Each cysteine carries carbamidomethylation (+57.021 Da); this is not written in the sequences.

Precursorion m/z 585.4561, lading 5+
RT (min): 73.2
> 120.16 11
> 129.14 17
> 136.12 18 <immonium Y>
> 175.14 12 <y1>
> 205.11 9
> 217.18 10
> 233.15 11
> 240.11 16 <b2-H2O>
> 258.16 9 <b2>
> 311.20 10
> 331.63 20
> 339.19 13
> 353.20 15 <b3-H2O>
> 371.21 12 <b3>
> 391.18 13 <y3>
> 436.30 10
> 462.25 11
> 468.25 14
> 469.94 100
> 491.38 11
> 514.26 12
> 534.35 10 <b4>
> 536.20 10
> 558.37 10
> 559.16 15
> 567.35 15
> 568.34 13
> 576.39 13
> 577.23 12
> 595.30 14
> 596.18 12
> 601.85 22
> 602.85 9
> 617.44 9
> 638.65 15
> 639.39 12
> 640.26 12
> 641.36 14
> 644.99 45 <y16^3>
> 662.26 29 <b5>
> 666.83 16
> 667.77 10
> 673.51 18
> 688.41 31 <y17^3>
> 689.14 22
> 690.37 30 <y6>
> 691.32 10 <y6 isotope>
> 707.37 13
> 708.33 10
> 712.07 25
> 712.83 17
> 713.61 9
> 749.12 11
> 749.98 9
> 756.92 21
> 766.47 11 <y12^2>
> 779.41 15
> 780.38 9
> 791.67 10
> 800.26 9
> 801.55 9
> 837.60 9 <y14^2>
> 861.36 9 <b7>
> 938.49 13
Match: EQLYQQAMEEAAWHHM(+15.99)PHPSDSER
Confidence: very strong, 99%
Runners-up: -
Chemical formula: C124H179N37O42S2
Calculated mass: 2922.2450 Da
Explained intensity: 28%
Order not fixed by the main ion series: E1-Q2, Q6-A7, W13-H18, P19-D21, S22-E23

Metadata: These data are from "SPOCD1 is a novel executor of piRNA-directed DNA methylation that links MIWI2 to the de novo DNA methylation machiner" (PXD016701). Sample source (organism): Mus musculus. Proteins were cut into peptides with trypsin. For these measurements the instrument was Orbitrap Fusion Lumos and fragmentation was done by HCD. The fragment scans are low resolution (about ±0.5 m/z).